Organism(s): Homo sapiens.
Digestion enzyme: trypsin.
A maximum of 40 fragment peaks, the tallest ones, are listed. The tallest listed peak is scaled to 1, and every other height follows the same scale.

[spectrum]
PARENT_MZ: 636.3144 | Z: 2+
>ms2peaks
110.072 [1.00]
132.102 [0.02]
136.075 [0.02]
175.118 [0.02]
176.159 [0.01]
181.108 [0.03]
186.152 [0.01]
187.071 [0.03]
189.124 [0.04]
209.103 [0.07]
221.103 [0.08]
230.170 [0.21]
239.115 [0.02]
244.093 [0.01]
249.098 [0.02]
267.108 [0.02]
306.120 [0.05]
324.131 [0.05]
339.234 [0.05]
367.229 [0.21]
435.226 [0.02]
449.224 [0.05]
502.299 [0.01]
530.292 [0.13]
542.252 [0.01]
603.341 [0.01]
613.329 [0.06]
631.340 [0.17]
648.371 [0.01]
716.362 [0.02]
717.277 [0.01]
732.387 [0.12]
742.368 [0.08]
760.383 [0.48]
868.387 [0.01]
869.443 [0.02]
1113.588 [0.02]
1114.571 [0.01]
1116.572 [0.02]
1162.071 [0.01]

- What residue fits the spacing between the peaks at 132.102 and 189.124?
  Observed difference: 57.022. Matching residue: glycine (G). Residue mass: 57.021.

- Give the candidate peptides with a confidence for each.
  {"(+229.16)-HYTEHADGL": "99%"}

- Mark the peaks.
  y1 +L (132.102), y2 +G (189.124), b1 +(+229.16)-H (367.229), b2 +Y (530.292), b3 +T (631.340), b4 +E (760.383), b5²⁺ +H (449.224), b7²⁺ +AD (542.252), b3-H2O (613.329), b4-H2O (742.368), a1 (339.234), a2 (502.299), a3 (603.341), a4 (732.387), int HA-CO (181.108), int AD (187.071), int HA (209.103), int EH-CO (239.115), int ADG (244.093), int EH-H2O (249.098), int EH (267.108), int HAD (324.131), imm(H) (110.072), imm(Y) (136.075), cleaved tag (230.170)

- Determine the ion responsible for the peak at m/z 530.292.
  The peak at m/z 530.292 is assigned to b2, which represents the first 2 residues (HY), charge 1+.